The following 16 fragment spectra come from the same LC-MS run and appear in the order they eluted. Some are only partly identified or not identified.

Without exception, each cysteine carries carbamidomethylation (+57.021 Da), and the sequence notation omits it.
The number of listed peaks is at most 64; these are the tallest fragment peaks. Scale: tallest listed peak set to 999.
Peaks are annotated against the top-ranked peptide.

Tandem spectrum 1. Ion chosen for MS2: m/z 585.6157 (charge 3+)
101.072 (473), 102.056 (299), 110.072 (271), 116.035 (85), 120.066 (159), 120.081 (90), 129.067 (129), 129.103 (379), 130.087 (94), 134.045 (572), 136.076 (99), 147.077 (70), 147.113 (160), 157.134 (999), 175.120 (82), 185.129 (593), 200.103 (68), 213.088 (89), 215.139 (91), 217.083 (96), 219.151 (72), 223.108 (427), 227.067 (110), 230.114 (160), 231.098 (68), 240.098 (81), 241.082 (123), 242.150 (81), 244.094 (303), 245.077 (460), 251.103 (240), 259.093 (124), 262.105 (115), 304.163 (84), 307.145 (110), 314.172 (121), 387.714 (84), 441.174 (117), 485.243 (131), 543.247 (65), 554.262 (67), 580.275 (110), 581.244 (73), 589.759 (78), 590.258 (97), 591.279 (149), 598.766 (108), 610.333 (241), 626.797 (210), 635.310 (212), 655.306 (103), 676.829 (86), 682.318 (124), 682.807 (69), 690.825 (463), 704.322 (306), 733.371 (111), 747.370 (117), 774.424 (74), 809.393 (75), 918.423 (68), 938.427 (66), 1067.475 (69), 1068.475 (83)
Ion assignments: y1 (134.05), y2 (262.11), b2 (185.13), b3 (314.17), b10^2+ (591.28), b11^2+ (626.80), b12^2+ (690.83), b13^2+ (747.37), y1-H2O (116.04), y2-H2O (244.09), y2-NH3 (245.08), b12-NH3^2+ (682.32), a2 (157.13), internal AQ (200.10), internal ET-H2O (213.09), internal ET (231.10), internal EE-H2O (241.08), internal QI (242.15), internal EE (259.09), Imm-Q (101.07), Imm-E (102.06), Imm-H (110.07)
Proposed peptides:
  ALEEETKNHEAQIQD (prob. 0.99)
Elemental formula: C72H115N21O30 | Intensity explained: 53% | From protein: Myosin-10 (MYH10, P35580)

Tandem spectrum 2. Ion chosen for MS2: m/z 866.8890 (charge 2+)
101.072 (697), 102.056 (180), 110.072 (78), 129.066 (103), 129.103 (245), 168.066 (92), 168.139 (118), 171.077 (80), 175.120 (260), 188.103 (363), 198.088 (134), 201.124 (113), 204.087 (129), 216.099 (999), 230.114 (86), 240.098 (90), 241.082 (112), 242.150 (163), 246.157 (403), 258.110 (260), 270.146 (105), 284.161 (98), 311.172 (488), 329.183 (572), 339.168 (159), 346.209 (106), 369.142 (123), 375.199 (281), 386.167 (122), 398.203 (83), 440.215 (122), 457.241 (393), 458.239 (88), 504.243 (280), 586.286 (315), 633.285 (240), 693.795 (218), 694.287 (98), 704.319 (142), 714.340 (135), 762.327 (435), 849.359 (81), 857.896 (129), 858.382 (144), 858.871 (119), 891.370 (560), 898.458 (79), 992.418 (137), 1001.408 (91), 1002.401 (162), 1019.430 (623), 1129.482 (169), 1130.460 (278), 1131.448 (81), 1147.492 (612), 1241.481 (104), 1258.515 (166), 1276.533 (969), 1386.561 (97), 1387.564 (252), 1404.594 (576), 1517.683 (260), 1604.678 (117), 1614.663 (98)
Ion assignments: no ion series assigned
Proposed peptides: no confident match

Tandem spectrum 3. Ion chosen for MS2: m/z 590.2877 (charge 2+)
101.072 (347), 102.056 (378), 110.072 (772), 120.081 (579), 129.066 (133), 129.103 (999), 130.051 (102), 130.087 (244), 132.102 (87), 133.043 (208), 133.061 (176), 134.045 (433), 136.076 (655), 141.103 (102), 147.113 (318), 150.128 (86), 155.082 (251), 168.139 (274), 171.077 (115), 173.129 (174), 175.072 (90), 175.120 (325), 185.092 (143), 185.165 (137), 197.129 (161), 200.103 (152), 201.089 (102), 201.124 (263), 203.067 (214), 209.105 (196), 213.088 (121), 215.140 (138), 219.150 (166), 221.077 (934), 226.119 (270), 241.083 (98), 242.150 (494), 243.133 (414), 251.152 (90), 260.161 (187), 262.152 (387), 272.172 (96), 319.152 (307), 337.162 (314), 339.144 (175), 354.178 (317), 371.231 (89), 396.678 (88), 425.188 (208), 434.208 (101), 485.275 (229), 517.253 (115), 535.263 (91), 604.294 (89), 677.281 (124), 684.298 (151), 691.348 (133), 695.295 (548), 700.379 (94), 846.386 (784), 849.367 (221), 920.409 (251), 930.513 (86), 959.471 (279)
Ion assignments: y1 (132.10), y2 (260.16), y5 (485.28), b2 (209.11), b3 (337.16), b5 (535.26), b6 (695.30), b7^2+ (396.68), b8 (849.37), b8^2+ (425.19), b9 (920.41), y2-H2O (242.15), y2-NH3 (243.13), b3-H2O (319.15), b5-H2O (517.25), b6-H2O (677.28), b6-H2O^2+ (339.14), internal PGA (226.12), internal PGAQ (354.18), Imm-Q (101.07), Imm-H (110.07), Imm-C(cam) (133.04)
Proposed peptides:
  HAQPTCPGAQL (prob. 0.99)
Elemental formula: C49H78N16O16S | Intensity explained: 36% | From protein: Fatty acid synthase (FASN, P49327)

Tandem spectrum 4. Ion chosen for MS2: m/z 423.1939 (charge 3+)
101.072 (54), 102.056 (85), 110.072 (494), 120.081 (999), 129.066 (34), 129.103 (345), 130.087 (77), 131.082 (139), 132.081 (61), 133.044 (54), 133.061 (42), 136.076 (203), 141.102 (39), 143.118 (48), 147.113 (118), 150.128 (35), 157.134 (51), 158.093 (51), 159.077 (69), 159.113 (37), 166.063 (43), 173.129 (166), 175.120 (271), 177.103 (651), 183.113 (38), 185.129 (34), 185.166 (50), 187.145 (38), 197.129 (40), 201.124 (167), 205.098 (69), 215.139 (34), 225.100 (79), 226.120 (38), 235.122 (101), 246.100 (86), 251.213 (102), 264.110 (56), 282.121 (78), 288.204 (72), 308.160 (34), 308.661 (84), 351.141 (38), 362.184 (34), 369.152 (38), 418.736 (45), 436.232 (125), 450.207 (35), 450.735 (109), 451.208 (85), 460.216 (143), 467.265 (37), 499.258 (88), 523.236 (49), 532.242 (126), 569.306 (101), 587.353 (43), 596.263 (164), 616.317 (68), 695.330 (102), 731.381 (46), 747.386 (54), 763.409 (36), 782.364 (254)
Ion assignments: y1 (175.12), y4 (436.23), y5 (596.26), y6 (695.33), y7 (782.36), y8^2+ (460.22), y10^2+ (532.24), b2 (205.10), y1-NH3 (158.09), y3-NH3 (362.18), y8-H2O^2+ (451.21), y10-H2O^2+ (523.24), a2 (177.10), internal SH (225.10), internal GSH-H2O (264.11), internal GSH (282.12), internal GSHS (369.15), Imm-H (110.07), Imm-F (120.08), Imm-C(cam) (133.04)
Proposed peptides:
  GFGSHSVCGGFR (prob. 0.99)
Elemental formula: C54H78N18O16S | Intensity explained: 55%

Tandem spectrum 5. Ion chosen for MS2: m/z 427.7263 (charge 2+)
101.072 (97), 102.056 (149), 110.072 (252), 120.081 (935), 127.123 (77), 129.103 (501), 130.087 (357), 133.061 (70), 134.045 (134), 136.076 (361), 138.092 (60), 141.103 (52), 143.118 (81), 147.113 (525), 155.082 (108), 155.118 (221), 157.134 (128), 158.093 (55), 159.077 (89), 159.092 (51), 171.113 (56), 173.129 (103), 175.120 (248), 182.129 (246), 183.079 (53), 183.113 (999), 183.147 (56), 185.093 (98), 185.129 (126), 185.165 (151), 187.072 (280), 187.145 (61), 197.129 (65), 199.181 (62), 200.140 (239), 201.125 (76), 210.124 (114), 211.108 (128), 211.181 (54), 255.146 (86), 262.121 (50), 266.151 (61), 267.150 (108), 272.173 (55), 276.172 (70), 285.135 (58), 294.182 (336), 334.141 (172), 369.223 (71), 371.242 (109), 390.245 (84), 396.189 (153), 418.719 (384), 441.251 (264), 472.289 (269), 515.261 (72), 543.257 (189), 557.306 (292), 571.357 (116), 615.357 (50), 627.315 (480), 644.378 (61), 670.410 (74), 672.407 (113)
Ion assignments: y1 (147.11), y2 (294.18), y3 (441.25), y5 (627.32), y1-H2O (129.10), y1-NH3 (130.09), y2-H2O (276.17), b2-H2O (210.12), b2-NH3 (211.11), b3-H2O (267.15), b4-H2O (396.19), b5-H2O (543.26), a1 (101.07), a2 (200.14), precursor-H2O^2+ (418.72), internal GEF (334.14), Imm-E (102.06), Imm-F (120.08)
Proposed peptides:
  QVGEFFK (prob. 0.95)
Elemental formula: C41H59N9O11 | Intensity explained: 46% | From protein: TATA-binding protein-associated factor 2N (TAF15, Q92804)

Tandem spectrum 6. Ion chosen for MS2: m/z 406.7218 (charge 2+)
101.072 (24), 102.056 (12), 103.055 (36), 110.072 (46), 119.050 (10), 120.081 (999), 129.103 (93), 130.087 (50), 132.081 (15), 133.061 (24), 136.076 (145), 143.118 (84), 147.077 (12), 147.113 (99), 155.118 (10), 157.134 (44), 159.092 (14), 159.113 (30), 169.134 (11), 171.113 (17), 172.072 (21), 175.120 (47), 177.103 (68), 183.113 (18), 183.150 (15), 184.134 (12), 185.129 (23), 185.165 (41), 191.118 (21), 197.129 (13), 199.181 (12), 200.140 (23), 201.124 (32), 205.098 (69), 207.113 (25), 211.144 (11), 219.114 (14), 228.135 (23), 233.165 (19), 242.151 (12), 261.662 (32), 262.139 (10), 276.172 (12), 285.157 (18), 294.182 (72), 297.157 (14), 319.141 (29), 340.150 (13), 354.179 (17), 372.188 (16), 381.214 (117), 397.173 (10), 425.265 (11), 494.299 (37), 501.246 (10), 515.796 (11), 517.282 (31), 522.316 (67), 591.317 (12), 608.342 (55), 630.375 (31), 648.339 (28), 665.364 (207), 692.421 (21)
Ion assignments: y1 (147.11), y2 (294.18), y3 (381.21), y4 (494.30), y5 (608.34), y6 (665.36), b2 (205.10), b3 (319.14), y1-H2O (129.10), y1-NH3 (130.09), y2-H2O (276.17), y5-NH3 (591.32), y6-NH3 (648.34), b5-H2O (501.25), a2 (177.10), internal GN (172.07), internal IS-H2O (183.11), internal NI-CO (200.14), internal IS (201.12), internal NI (228.14), internal GNI (285.16), internal GNIS (372.19), Imm-F (120.08)
Proposed peptides:
  FGNISFK (prob. 0.99)
Elemental formula: C39H57N9O10 | Intensity explained: 66% | From protein: Myosin-10 (MYH10, P35580)

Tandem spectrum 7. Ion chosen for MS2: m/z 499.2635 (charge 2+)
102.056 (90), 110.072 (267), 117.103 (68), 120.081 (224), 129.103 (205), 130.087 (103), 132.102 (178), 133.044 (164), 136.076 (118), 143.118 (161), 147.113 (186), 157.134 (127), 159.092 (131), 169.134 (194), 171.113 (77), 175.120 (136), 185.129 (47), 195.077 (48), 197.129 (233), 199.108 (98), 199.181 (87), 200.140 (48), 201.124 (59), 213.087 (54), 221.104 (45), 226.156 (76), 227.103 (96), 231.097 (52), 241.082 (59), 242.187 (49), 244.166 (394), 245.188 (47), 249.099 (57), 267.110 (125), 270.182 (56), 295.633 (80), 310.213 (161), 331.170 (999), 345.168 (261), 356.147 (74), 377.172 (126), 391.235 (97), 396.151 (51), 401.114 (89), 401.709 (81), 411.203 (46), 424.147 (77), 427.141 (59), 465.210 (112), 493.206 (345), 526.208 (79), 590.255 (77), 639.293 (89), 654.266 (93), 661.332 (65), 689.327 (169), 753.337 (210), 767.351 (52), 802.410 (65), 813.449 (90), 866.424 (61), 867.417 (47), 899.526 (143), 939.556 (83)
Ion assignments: y1 (132.10), y2 (245.19), b4 (526.21), b5 (639.29), b6 (753.34), b6^2+ (377.17), b7 (866.42), Imm-E (102.06), Imm-H (110.07), Imm-C(cam) (133.04)
Proposed peptides:
  VCEHLNLL (prob. 0.35)

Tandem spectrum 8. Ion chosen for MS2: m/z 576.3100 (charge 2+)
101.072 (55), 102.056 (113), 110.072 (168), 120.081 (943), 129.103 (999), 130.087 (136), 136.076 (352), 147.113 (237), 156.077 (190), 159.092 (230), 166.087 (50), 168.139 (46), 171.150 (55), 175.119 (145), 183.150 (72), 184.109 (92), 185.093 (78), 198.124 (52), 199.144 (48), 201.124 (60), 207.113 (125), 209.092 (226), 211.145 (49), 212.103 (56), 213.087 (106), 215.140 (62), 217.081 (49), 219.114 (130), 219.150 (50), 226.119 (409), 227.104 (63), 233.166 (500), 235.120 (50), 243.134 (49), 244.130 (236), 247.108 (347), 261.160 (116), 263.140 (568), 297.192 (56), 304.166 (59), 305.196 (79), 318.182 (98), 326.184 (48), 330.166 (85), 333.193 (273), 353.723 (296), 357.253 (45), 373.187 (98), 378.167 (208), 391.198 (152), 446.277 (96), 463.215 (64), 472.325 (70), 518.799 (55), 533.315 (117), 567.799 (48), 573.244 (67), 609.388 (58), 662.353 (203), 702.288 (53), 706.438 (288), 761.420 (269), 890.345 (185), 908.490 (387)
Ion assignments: y1 (147.11), y2 (333.19), y3 (446.28), y5 (662.35), y6 (761.42), y7 (908.49), y8^2+ (518.80), b2 (244.13), b3 (391.20), y1-H2O (129.10), y1-NH3 (130.09), b2-H2O (226.12), b2-NH3 (227.10), b3-H2O (373.19), precursor-NH3^2+ (567.80), internal SEL (330.17), Imm-E (102.06), Imm-F (120.08), Imm-W (159.09)
Proposed peptides:
  DKFVSELWK (prob. 0.99)
Elemental formula: C55H82N12O15 | Intensity explained: 47% | From protein: Myosin-9 (MYH9, P35579)

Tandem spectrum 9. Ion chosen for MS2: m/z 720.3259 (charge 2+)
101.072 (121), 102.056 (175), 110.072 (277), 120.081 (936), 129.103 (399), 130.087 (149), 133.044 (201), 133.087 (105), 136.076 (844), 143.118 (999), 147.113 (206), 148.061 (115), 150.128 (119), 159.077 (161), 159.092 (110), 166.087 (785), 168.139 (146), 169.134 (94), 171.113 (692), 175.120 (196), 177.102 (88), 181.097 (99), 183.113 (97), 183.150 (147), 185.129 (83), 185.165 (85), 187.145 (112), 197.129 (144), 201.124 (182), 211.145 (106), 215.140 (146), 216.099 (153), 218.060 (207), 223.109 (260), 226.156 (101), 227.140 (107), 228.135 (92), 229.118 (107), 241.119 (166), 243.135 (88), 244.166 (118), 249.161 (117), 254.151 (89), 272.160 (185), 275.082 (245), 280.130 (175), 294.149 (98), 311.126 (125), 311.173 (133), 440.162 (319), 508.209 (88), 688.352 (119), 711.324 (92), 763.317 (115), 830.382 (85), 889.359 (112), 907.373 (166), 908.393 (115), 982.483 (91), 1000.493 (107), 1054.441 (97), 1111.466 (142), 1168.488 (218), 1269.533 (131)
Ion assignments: y1 (166.09), y2 (223.11), y3 (280.13), y4 (440.16), y7 (763.32), y9 (907.37), y10 (1054.44), y11 (1111.47), y12 (1168.49), y13 (1269.53), b2 (171.11), b3 (272.16), b11 (1000.49), y9-H2O (889.36), b3-H2O (254.15), b4-H2O (311.17), b11-H2O (982.48), a2 (143.12), a3 (244.17), precursor-H2O^2+ (711.32), internal TG (159.08), internal LT-CO (187.15), internal LT-H2O (197.13), internal LT (215.14), internal TGG (216.10), internal CG (218.06), internal CGG (275.08), Imm-H (110.07), Imm-F (120.08), Imm-C(cam) (133.04)
Proposed peptides:
  GLTGGFGSHSVCGGF (prob. 0.99)
Elemental formula: C62H90N18O20S | Intensity explained: 60%

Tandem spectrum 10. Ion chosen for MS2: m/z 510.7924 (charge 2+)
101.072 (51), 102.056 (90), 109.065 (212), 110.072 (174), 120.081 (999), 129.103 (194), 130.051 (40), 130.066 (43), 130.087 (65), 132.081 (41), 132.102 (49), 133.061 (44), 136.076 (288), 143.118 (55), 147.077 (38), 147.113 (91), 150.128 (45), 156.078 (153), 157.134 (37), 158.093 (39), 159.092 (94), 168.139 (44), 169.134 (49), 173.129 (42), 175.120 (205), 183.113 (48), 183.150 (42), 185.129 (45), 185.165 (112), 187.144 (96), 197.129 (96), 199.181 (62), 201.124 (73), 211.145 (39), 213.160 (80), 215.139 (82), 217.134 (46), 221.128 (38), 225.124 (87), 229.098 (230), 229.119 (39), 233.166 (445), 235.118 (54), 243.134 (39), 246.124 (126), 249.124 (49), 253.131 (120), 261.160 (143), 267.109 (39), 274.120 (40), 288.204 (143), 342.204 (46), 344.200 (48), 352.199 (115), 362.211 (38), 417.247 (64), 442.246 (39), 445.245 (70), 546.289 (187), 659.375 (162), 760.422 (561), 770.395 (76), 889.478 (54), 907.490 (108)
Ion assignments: y1 (175.12), y2 (288.20), y3 (417.25), y4 (546.29), y5 (659.38), y6 (760.42), y7 (907.49), b2 (261.16), b3 (362.21), y1-NH3 (158.09), y7-H2O (889.48), y7-H2O^2+ (445.25), b3-H2O (344.20), a2 (233.17), internal TL-CO (187.14), internal TL-H2O (197.13), internal TL (215.14), internal FT-CO (221.13), internal LE-H2O (225.12), internal LE (243.13), internal FT (249.12), Imm-E (102.06), Imm-F (120.08)
Proposed peptides:
  LFTLEELR (prob. 0.99)
Elemental formula: C47H77N11O14 | Intensity explained: 54% | From protein: Unconventional myosin-Id (MYO1D, O94832)

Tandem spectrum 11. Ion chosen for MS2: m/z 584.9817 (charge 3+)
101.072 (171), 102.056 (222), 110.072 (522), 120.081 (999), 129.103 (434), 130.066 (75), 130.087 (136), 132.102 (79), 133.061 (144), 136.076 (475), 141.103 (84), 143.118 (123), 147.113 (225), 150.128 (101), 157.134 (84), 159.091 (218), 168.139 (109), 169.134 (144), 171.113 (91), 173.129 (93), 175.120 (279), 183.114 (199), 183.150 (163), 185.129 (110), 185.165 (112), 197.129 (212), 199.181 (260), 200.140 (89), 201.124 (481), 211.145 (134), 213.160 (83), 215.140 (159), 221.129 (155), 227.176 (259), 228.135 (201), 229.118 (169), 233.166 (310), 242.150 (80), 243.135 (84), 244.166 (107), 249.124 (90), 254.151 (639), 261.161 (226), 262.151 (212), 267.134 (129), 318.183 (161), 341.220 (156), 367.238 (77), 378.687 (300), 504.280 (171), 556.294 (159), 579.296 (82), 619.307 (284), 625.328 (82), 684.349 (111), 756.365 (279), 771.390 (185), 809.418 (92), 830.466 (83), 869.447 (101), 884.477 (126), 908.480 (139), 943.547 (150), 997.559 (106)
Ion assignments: y1 (175.12), y2 (262.15), y4 (504.28), y5 (619.31), y6 (756.37), y6^2+ (378.69), y7 (869.45), y9^2+ (556.29), b6 (771.39), b7 (884.48), b8 (997.56), b10^2+ (625.33), b2-NH3 (254.15), precursor-NH3^3+ (579.30), Imm-Q (101.07), Imm-E (102.06), Imm-H (110.07)
Proposed peptides:
  K(me)QELEEILHDLESR (prob. 0.45)
  KQELE(me)EILHDLESR (prob. 0.20)
  KQE(me)LEEILHDLESR (prob. 0.20)

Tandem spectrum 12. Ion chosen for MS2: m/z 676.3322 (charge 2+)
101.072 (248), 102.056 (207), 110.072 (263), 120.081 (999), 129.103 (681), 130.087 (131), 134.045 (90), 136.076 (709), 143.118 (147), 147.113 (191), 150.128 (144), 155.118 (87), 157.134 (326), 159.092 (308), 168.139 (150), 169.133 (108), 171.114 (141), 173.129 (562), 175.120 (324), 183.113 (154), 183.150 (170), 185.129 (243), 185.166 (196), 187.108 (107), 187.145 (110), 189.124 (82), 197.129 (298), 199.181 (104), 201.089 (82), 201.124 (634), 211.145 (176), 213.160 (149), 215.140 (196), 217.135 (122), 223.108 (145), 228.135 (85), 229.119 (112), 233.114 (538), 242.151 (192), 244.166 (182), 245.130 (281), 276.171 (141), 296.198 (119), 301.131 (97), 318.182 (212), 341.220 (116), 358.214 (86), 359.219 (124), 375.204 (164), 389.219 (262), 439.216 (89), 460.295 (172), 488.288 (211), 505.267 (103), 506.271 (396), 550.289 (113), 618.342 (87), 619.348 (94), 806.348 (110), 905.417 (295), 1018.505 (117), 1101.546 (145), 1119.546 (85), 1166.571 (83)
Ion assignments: y1 (134.05), y2 (233.11), b2 (276.17), b6 (806.35), b7 (905.42), b8 (1018.51), b9 (1119.55), b9-H2O (1101.55), Imm-F (120.08), Imm-W (159.09)
Proposed peptides:
  FKNWDDVLTVD (prob. 0.85)
Elemental formula: C62H90N14O20 | Intensity explained: 21% | From protein: Protein flightless-1 homolog (FLII, Q13045)

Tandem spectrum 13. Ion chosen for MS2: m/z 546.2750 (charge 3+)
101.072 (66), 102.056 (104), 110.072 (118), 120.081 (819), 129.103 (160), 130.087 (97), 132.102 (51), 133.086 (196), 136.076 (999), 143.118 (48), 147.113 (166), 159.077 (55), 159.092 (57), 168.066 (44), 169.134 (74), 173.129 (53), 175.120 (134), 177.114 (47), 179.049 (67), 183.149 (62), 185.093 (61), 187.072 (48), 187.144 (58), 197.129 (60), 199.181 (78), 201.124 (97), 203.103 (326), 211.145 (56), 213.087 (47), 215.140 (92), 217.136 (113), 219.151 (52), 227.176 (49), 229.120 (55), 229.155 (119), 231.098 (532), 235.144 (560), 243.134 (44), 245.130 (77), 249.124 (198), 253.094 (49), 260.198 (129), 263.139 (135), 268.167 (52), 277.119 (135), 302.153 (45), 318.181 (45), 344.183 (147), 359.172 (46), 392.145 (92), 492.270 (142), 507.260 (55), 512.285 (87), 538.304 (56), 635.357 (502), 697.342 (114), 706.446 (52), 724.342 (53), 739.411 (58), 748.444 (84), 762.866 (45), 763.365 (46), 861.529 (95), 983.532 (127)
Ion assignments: y1 (147.11), y2 (260.20), y4 (512.29), y6 (739.41), y8 (983.53), y8^2+ (492.27), b2 (263.14), y1-H2O (129.10), y1-NH3 (130.09), b2-H2O (245.13), a2 (235.14), internal DP-CO (185.09), internal DL-CO (201.12), internal DP (213.09), internal DL (229.12), internal FE-CO (249.12), internal HD (253.09), internal FE (277.12), internal PFN (359.17), internal FED (392.15), internal PFNIHD (724.34), Imm-E (102.06), Imm-H (110.07), Imm-F (120.08), Imm-Y (136.08)
Proposed peptides:
  YVFEDPFNIHDLK (prob. 0.90)
Elemental formula: C78H109N17O22 | Intensity explained: 54% | From protein: ATP-dependent 6-phosphofructokinase, liver type (PFKL, P17858)

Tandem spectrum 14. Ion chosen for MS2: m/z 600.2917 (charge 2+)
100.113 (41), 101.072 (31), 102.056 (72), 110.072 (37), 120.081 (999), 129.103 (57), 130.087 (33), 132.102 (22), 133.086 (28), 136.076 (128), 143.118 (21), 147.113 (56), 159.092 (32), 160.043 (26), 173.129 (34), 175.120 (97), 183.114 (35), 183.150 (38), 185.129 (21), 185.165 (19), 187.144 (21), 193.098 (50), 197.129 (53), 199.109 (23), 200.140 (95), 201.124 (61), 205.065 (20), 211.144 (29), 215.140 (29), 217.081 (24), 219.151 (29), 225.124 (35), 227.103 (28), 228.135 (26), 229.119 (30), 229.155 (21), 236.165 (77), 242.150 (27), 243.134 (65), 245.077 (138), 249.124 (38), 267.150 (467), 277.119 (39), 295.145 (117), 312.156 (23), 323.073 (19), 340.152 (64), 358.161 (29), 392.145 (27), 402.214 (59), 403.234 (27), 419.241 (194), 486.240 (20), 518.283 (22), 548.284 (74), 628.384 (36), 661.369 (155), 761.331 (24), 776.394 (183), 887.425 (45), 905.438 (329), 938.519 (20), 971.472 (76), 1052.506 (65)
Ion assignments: y1 (175.12), y3 (419.24), y4 (548.28), y5 (661.37), y6 (776.39), y7 (905.44), y8 (1052.51), b2 (295.15), y3-NH3 (402.21), y7-H2O (887.43), a2 (267.15), internal EP-CO (199.11), internal DL-CO (201.12), internal LE-CO (215.14), internal ED-CO (217.08), internal LE-H2O (225.12), internal EP (227.10), internal DL (229.12), internal LE (243.13), internal ED (245.08), internal FE-CO (249.12), internal FE (277.12), internal EDL-H2O (340.15), internal EDL (358.16), internal FED (392.15), Imm-E (102.06), Imm-F (120.08)
Proposed peptides:
  FFEDLEPFR (prob. 0.99)
Elemental formula: C58H78N12O16 | Intensity explained: 72% | From protein: Calnexin (CANX, P27824)

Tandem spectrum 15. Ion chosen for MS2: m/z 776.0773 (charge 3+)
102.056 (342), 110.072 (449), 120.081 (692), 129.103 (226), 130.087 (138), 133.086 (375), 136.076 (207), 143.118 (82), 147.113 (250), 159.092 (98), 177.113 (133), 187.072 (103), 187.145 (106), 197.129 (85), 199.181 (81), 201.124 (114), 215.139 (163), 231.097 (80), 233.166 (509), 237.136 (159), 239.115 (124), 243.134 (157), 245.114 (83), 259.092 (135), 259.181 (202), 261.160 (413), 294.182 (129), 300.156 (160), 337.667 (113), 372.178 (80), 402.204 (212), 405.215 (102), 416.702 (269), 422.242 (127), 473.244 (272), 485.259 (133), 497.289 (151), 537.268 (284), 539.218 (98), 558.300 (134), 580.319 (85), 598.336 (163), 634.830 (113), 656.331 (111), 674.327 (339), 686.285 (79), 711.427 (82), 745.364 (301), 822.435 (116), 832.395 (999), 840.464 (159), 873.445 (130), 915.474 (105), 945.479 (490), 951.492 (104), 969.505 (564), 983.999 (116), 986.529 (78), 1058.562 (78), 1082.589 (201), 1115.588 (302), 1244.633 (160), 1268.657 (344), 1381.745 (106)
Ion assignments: y1 (147.11), y2 (294.18), y3 (422.24), y4 (537.27), y5 (674.33), y5^2+ (337.67), y6 (745.36), y7 (832.40), y7^2+ (416.70), y8 (945.48), y8^2+ (473.24), y9 (1058.56), y10 (1115.59), y10^2+ (558.30), y11 (1244.63), y16^2+ (915.47), y17^2+ (984.00), y17^3+ (656.33), b2 (261.16), b4 (497.29), b5 (598.34), b6 (711.43), b7 (840.46), b8 (969.51), b8^2+ (485.26), b9 (1082.59), b11 (1268.66), b11^2+ (634.83), b12 (1381.75), y1-H2O (129.10), y1-NH3 (130.09), y3-NH3 (405.22), b8-H2O (951.49), a2 (233.17), internal EG (187.07), internal TI-CO (187.15), internal TI-H2O (197.13), internal IS (201.12), internal TI (215.14), internal EE-CO (231.10), internal VH (237.14), internal HT (239.12), internal IE (243.13), internal EE (259.09), internal IEG (300.16), internal IEE (372.18), Imm-E (102.06), Imm-H (110.07), Imm-F (120.08)
Proposed peptides:
  FIVHTIEEIEGLISAHDQFK (prob. 0.99)
Elemental formula: C107H164N26O32 | Intensity explained: 84% | From protein: Alpha-actinin-4 (ACTN4, O43707)

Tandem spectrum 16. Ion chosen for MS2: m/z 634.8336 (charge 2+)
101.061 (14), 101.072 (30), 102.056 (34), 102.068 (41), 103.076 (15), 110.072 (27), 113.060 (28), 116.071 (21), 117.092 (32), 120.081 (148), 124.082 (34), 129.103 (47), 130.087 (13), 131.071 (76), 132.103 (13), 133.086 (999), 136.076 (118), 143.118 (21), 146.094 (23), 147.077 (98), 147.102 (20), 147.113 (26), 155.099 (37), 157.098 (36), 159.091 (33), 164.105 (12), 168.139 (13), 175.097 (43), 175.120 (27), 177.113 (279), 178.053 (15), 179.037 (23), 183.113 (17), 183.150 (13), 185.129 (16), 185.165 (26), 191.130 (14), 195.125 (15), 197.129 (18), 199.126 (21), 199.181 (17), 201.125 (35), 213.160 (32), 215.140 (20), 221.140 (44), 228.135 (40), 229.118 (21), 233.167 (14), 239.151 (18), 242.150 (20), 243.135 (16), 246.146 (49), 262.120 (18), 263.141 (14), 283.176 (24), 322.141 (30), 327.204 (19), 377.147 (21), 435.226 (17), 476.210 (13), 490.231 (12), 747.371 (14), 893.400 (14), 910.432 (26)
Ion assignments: y2 (147.08), y3 (246.15), b2 (228.14), b4 (490.23), b7 (747.37), b8 (910.43), b8-NH3 (893.40), Imm-F (120.08), Imm-Y (136.08)
Proposed peptides:
  INFDVTGYIVGA (prob. 0.85)
Elemental formula: C59H89N13O18 | Intensity explained: 17%

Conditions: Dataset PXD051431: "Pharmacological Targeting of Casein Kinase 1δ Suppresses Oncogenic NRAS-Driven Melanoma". In terms of species, the sample is from Homo sapiens. Sample details: strain: SK-MEL-103; material: cells; treatment: bait: FLAG-S-NRAS Q61R; extract: tandem affinity purification (anti-FLAG then S-protein). Protease: trypsin. For these measurements the instrument was Q Exactive and fragmentation was done by HCD.